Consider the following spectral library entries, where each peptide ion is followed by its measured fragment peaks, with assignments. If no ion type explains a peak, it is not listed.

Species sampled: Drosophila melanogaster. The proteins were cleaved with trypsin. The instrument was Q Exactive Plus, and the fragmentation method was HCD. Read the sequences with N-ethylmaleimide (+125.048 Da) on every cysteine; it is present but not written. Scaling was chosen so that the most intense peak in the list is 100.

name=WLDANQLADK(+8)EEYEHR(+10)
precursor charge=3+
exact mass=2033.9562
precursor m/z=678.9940
# m/z (Th),Height,ion
868.404,100.0,y14²⁺
924.946,46.2,y15²⁺
272.176,41.2,a2
159.092,33.1,imm. W
673.317,23.6,precursor-NH3³⁺
810.890,23.6,y13²⁺
775.372,11.5,y12²⁺
1194.551,10.6,y9
322.186,10.1,y2
300.171,8.4,b2
872.378,8.2,y6
185.127,7.2,y1
1008.487,6.8,y7
859.397,6.7,y14-H2O²⁺
743.335,6.4,y5
614.291,6.4,y4
1123.511,5.3,y8
1307.639,5.1,y10
654.320,5.1,y10²⁺
//
How sure: 0.99

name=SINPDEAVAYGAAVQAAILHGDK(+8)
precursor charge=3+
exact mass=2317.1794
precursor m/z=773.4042
# m/z (Th),Height,ion
173.129,100.0,a2
1002.518,57.2,y20²⁺
201.124,43.2,b2
1258.700,32.3,y13
960.535,28.0,y9
315.166,25.8,b3
832.475,25.6,y8
1492.801,21.1,y15
746.904,20.5,y15²⁺
1421.763,20.0,y14
761.440,17.4,y7
413.167,16.3,int PDEA
1130.641,16.2,y11
577.319,14.8,y5
464.235,14.6,y4
796.439,13.0,y16²⁺
512.236,11.6,int PDEAV
668.681,11.3,y20³⁺
831.957,11.1,y17²⁺
327.176,10.7,y3
711.385,10.7,y14²⁺
583.273,10.5,int PDEAVA
690.403,9.8,y6
1059.611,9.6,y10
342.130,9.5,int PDE
943.509,8.7,y9-NH3
629.853,7.4,y13²⁺
896.479,6.8,y18²⁺
1201.679,6.7,y12
706.696,6.6,y21³⁺
953.991,6.6,y19²⁺
1591.871,5.9,y16
//
How sure: 0.99

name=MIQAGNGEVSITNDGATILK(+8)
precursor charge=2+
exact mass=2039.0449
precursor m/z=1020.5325
# m/z (Th),Height,ion
1140.636,100.0,y11
940.516,65.4,y9
1239.705,55.3,y12
373.191,55.1,b3
1596.834,44.3,y16
217.137,38.3,a2
1425.770,36.1,y14
1667.873,36.1,y17
610.402,26.8,y6
1053.604,25.5,y10
889.961,22.4,y18-NH3²⁺
1539.815,21.1,y15
245.132,20.2,b2
444.228,19.3,b4
268.211,17.0,y2
839.474,16.1,y8
1368.753,15.6,y13
889.463,15.3,y18-H2O²⁺
898.470,14.3,y18²⁺
242.150,13.9,int IQ
1012.022,12.6,precursor-NH3²⁺
482.343,12.4,y4
1011.533,11.6,precursor-H2O²⁺
381.295,11.1,y3
883.401,10.9,b9-NH3
801.356,10.9,b8
900.425,10.8,b9
784.331,10.1,b8-NH3
155.127,9.8,y1
200.103,9.5,int QA
//
How sure: 0.99

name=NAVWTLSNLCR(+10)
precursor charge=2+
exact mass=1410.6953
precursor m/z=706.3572
# m/z (Th),Height,ion
1127.556,100.0,y8
285.156,77.2,b3
186.088,62.1,b2
941.476,51.7,y7
158.093,28.3,a2
727.340,26.2,y5
840.422,22.9,y6
185.128,14.2,y1
1226.624,14.0,y9
268.129,12.5,b3-NH3
257.161,10.3,a3
159.092,10.1,imm. W
267.146,8.0,b3-H2O
640.310,7.2,y4
201.124,6.9,int LS
413.185,6.2,y2
1109.545,6.1,y8-H2O
//
How sure: 0.99